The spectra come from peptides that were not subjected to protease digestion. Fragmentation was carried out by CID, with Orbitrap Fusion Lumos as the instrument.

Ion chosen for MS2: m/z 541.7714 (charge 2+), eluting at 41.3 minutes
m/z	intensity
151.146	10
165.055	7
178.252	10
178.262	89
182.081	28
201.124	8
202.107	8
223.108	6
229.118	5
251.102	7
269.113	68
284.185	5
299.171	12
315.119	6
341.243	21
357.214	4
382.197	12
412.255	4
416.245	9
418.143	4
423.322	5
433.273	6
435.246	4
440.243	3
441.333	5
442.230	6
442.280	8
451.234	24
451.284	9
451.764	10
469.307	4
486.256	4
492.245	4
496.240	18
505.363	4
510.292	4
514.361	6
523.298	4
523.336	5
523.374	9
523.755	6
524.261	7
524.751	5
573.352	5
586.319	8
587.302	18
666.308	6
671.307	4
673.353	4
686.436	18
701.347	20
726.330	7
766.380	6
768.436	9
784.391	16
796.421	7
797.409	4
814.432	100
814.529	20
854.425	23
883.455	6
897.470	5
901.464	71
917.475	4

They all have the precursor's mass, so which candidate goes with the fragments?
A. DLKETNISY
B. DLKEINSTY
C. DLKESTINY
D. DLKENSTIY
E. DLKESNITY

A fits best. Tally of matched b and y ions: 14 for A, 8 for B, 8 for C, 8 for D and 8 for E.

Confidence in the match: near certain
Ions assigned: 182.081 y1, 269.113 y2, 382.197 y3, 496.240 y4, 726.330 y6, 854.425 y7, 229.118 b2, 357.214 b3, 486.256 b4, 587.302 b5, 701.347 b6, 814.432 b7, 901.464 b8, 451.234 b8^2, 251.102 y2-H2O, 796.421 b7-H2O, 797.409 b7-NH3, 883.455 b8-H2O, 442.230 b8-H2O^2, 201.124 a2, 673.353 a6
Probable co-eluting peptide: GRVFIIKSY, charge 2, m/z 541.82; its peaks: 510.292 y4, 573.352 b5, 686.436 b6, 814.529 b7